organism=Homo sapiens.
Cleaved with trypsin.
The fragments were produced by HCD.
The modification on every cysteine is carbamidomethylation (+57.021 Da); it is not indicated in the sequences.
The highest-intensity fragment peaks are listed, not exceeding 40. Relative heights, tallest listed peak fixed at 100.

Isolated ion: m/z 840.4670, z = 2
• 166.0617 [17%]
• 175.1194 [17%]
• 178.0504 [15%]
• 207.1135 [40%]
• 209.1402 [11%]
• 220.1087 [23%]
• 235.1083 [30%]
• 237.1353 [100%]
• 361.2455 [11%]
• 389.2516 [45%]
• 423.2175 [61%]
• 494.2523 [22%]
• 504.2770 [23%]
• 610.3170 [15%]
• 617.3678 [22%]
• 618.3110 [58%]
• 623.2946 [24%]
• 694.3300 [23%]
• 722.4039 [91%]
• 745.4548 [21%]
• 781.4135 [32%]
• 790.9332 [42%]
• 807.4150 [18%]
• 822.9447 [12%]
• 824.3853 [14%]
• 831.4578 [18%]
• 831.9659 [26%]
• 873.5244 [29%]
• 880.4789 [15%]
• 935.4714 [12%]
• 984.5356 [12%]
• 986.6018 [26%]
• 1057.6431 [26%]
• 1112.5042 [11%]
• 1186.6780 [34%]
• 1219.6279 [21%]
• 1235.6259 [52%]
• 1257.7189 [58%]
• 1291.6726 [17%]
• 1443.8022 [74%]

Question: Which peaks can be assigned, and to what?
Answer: y1 at 175.1194; a2 at 209.1402; b2 at 237.1353; y3 at 389.2516; b3 at 423.2175; b4 at 494.2523; y4 at 504.2770; y5 at 617.3678; b5 at 623.2946; b6 at 694.3300; y12++ at 722.4039; y6 at 745.4548; y13++ at 790.9332; b7 at 807.4150; precursor-H2O++ at 831.4578; precursor-NH3++ at 831.9659; y7 at 873.5244; b8 at 935.4714; y8 at 986.6018; y9 at 1057.6431; y10 at 1186.6780; y11 at 1257.7189; b11 at 1291.6726; y12 at 1443.8022

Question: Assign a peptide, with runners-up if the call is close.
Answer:
1) VHWAEALQKLDTIR	99%